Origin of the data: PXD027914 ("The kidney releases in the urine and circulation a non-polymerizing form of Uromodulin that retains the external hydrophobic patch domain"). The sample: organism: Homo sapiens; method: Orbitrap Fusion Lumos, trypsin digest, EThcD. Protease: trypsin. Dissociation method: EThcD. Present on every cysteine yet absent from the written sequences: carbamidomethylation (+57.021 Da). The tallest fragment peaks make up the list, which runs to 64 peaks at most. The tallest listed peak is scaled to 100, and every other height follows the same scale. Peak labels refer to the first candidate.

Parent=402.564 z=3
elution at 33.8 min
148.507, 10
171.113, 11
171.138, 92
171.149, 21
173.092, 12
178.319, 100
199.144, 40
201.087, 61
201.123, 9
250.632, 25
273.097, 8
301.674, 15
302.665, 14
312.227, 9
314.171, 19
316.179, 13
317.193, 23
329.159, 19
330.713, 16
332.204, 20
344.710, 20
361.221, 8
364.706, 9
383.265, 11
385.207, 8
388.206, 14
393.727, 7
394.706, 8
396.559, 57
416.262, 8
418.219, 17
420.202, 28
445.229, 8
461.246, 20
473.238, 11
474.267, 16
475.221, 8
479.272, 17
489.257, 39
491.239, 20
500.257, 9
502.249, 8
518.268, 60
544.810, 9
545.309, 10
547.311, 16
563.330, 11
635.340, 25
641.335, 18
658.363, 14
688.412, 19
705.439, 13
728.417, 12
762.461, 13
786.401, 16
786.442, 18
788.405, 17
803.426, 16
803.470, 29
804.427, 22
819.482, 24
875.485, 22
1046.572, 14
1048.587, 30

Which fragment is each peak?
461.246 -> y5; 518.268 -> y6; 316.179 -> y7^2+; 388.206 -> z4; 445.229 -> z5; 502.249 -> z6; 728.417 -> z8; 875.485 -> z9; 544.810 -> z11^2+; 688.412 -> b6; 344.710 -> b6^2+; 332.204 -> c3; 479.272 -> c4; 705.439 -> c6; 762.461 -> c7; 819.482 -> c8; 1048.587 -> c11; 500.257 -> y6-H2O; 250.632 -> y6-H2O^2+; 396.559 -> parent-H2O^3+; 545.309 -> z11^2+ isotope

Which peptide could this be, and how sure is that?
- TRGFLIGGTAGR 99%

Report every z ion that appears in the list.
z4, z5, z6, z8, z9 and z11.

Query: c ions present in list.
c3, c4, c6, c7, c8 and c11.

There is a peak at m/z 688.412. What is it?
m/z 688.412 is identified as b6, representing the first 6 residues (TRGFLI), charge 1+.

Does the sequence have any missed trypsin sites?
The enzyme failed to cut after R2, giving a count of 1.